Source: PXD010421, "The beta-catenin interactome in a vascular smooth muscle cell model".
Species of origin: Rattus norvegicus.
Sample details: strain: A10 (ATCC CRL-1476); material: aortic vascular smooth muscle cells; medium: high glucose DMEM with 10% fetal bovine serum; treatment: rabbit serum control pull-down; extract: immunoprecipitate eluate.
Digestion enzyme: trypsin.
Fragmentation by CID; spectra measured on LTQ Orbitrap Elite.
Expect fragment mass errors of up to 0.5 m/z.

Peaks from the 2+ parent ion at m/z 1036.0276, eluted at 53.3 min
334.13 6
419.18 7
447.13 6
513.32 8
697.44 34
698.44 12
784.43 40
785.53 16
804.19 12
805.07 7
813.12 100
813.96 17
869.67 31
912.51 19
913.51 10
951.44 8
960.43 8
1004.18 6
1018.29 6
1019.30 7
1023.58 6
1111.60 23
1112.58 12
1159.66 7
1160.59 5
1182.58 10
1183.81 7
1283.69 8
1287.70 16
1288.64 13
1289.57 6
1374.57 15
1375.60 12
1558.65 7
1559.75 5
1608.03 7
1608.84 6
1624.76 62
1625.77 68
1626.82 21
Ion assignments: {"513.32": "y4", "697.44": "y6 +PS", "784.43": "y7 +S", "912.51": "y8 +Q", "1111.60": "y10 +AQ", "1182.58": "y11 +A", "1283.69": "y12 +T", "1624.76": "y15 +PDE", "813.12": "y15++", "869.67": "y16++ +I", "951.44": "y17++ +Y", "334.13": "b3 +VAY", "447.13": "b4 +I", "960.43": "b9", "1159.66": "b11 +AQ", "1287.70": "b12 +Q", "1374.57": "b13 +S", "1558.65": "b15 +PS", "1023.58": "y9-NH3", "804.19": "y15-H2O++", "419.18": "a4", "698.44": "y6 isotope", "785.53": "y7 isotope", "913.51": "y8 isotope", "1112.58": "y10 isotope", "1160.59": "b11 isotope", "1288.64": "b12 isotope", "1375.60": "b13 isotope", "1559.75": "b15 isotope", "1625.77": "y15 isotope"}
Sequence: VAYIPDETAAQQSPSPQLR, probability 99%
Error: +1.2 ppm; Bonds covered: 10 of 18; Protein: Insulin-like growth factor 2, binding protein 3 (Igf2bp3, A6K0K4); Residues: 151-169; Observed mass: 2070.041 Da; Order taken from the database: V1-A2, P5-E7, A10-Q11, P14-S15, P16-R19